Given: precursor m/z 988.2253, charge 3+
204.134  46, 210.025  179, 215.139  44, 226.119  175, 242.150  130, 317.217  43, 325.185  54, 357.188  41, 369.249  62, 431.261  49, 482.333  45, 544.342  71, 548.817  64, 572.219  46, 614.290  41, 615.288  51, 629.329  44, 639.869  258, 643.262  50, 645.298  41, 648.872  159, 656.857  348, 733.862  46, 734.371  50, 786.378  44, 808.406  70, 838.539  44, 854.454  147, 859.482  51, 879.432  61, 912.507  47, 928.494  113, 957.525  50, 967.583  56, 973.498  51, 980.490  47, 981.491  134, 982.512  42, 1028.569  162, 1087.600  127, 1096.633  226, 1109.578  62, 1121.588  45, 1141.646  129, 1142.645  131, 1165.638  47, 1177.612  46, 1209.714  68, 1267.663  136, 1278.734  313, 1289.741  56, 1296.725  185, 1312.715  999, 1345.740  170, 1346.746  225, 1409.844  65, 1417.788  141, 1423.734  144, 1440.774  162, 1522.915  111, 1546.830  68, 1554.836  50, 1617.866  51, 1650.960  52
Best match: ALLALKEVEEISLLQPQVEESVLNLGK, probability 99%
Calculated monoisotopic mass: 2961.6638 Da
Precursor error: -3.3 ppm
Explained intensity: 58%
Cleavages seen: 16 of 26
From protein: Nucleolar protein 56 (NOP56, O00567)
Residues: 15-41
Taxon: Homo sapiens
Observed mass: 2961.654 Da
Ion assignments: y12 (1312.715), y12^2 (656.857), b12-H2O (1278.734), b12-H2O^2 (639.869), b10 (1096.633), b12 (1296.725), internal QP (226.119), y13 (1440.774), b12^2 (648.872), y13-NH3 (1423.734), internal LQ (242.150), y10 (1087.600), b14 (1522.915), y5 (544.342), b11 (1209.714), b13 (1409.844), b10^2 (548.817), b4 (369.249), b9 (967.583), internal PQV (325.185), b15 (1650.960), y8 (859.482), y4 (431.261), y2 (204.134), b5 (482.333), b8 (838.539), y3 (317.217)

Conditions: Taxonomy: Homo sapiens. Experimental condition: material: lung tissue; clinical group: lung adenocarcinoma tumor; method: nanoLC-MS/MS, Q Exactive Plus, data-dependent, label-free. The method of fragmentation was HCD.